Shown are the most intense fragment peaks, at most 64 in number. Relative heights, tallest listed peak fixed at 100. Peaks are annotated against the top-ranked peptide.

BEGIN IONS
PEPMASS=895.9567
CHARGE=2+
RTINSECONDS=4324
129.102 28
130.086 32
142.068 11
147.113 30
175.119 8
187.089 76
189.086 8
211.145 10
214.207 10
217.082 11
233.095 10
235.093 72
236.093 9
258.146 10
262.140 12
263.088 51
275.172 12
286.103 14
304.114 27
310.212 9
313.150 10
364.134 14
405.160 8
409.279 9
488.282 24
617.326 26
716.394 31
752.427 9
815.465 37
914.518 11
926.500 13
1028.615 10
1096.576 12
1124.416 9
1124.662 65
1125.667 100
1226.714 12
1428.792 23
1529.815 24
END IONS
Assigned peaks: 129.102: y1-H2O, 130.086: y1-NH3, 147.113: y1, 189.086: internal-TS, 211.145: internal-PL, 217.082: internal-DT, 233.095: internal-MT, 235.093: a2, 258.146: y2-NH3, 263.088: b2, 275.172: y2, 286.103: internal-TSD-H2O, 304.114: internal-TSD, 310.212: internal-PLV, 364.134: b3, 405.160: internal-TSDT, 409.279: internal-PLVV, 488.282: y4, 617.326: y5, 716.394: y6, 815.465: y7, 914.518: y8, 1124.662: y10
ID: MMTSDTPLVVVENVQK
Certainty: 0.99
Chemical formula: C76H131N19O26S2 | Explained intensity: 61% | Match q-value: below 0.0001 | Neutral mass: 1789.899 Da

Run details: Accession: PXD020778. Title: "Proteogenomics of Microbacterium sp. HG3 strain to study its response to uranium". Origin (species): Microbacterium sp. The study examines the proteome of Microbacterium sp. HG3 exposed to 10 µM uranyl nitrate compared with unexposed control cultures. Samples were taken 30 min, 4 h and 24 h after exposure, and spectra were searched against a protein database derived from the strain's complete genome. Conditions of this sample: strain: HG3. The protease used was trypsin. Acquired on Q Exactive HF.